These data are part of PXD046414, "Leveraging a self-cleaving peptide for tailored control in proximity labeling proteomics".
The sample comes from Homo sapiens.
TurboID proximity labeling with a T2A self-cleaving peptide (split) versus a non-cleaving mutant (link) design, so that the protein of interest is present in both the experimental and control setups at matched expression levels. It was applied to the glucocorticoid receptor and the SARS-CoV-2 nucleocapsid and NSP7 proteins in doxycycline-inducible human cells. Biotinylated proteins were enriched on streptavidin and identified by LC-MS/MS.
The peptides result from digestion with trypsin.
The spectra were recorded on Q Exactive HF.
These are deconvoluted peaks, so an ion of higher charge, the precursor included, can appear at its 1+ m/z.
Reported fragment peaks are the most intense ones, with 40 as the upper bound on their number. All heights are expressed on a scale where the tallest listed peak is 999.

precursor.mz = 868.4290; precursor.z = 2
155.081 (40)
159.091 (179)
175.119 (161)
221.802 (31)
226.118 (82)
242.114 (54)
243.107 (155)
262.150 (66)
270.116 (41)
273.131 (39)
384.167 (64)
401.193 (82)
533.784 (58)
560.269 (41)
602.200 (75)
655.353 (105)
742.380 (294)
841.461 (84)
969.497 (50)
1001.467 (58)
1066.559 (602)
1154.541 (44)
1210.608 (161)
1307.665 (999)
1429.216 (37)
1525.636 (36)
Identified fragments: 175.119 y1; 655.353 y7; 742.380 y8; 841.461 y9; 969.497 y10; 1066.559 y11; 533.784 y11++; 1210.608 y13; 1307.665 y14; 243.107 b3; 155.081 int. PG; 226.118 int. PQ; 242.114 int. PGS; 159.091 immonium W
ID: AGNWPGSPQVSGPSPAAR (prob. 99%)
Modifications: none; Chemical formula: C75H114N24O24; Mass error: -0.2 ppm; Explained intensity: 83%; Backbone bonds with an ion: 9 of 17; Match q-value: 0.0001; Source protein: Mediator of RNA polymerase II transcription subunit 14 (MED14, O60244); Observed mass: 1734.843 Da; Residues the ladder does not order: A1-N3, G6-S7, G12-A17